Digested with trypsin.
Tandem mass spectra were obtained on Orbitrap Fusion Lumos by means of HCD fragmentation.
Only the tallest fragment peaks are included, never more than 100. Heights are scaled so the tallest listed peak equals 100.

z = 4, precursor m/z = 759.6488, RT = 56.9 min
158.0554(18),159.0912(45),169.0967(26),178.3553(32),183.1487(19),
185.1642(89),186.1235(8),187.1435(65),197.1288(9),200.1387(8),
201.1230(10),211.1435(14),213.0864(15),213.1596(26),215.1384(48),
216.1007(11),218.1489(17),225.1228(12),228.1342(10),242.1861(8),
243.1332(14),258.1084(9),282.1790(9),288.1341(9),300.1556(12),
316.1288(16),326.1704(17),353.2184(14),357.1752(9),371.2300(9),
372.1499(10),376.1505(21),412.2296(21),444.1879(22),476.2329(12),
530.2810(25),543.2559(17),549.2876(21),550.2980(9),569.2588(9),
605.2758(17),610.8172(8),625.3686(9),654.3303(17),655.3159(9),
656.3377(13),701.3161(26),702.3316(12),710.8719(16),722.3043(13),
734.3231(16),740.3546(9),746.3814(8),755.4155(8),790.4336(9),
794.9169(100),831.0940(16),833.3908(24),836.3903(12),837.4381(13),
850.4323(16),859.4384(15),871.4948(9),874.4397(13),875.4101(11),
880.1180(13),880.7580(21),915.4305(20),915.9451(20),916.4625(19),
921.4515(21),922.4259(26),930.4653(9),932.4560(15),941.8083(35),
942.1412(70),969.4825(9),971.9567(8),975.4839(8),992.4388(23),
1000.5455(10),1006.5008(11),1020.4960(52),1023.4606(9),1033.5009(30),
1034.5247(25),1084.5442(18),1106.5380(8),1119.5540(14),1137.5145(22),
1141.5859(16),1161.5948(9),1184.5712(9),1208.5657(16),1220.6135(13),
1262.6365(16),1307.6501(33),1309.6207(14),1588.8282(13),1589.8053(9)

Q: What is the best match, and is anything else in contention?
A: LVWEQVLKPLYGMTTDKTVVEEEEAK (99%)

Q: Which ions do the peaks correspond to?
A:
159.0912,imm W
185.1642,a2
200.1387,y2-H2O
201.1230,y2-NH3
213.1596,b2
218.1489,y2
357.1752,EQV internal
444.1879,WEQ internal
476.2329,y4
543.2559,VWEQ internal
605.2758,y5
656.3377,b5
734.3231,y6
755.4155,b6
833.3908,y7
915.4305,y16^2+
932.4560,y8
941.8083,y24^3+
942.1412,y24^3+ isotope
971.9567,y17^2+
1020.4960,y18^2+
1033.5009,y9
1084.5442,y19^2+
1161.5948,y10

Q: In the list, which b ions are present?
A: b2, b5 and b6.

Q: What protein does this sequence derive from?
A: Glutathione S-transferase F6 (GSTF6, P42760), residues 114 to 139; it is shared, with other genes numbering 1.